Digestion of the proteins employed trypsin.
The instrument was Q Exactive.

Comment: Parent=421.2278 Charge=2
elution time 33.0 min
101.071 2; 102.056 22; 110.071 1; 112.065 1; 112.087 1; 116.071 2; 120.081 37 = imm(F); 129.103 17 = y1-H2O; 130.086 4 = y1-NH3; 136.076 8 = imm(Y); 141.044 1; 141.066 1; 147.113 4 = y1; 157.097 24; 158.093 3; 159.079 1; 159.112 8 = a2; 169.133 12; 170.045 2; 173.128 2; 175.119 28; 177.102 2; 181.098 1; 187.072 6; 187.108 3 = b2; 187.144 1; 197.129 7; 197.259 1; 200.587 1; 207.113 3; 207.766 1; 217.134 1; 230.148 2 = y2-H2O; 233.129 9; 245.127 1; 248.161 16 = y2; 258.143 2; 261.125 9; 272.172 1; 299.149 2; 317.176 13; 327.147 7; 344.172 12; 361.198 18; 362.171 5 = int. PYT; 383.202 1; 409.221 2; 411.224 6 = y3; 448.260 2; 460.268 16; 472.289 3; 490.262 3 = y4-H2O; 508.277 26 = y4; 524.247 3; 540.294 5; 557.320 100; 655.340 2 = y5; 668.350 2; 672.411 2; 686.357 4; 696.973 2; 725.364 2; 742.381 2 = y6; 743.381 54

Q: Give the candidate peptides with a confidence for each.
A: VSFPYTK
Estimated probability: 99%

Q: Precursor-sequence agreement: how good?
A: Taking 421.2264 as the calculated m/z, the error equals +3.4 ppm.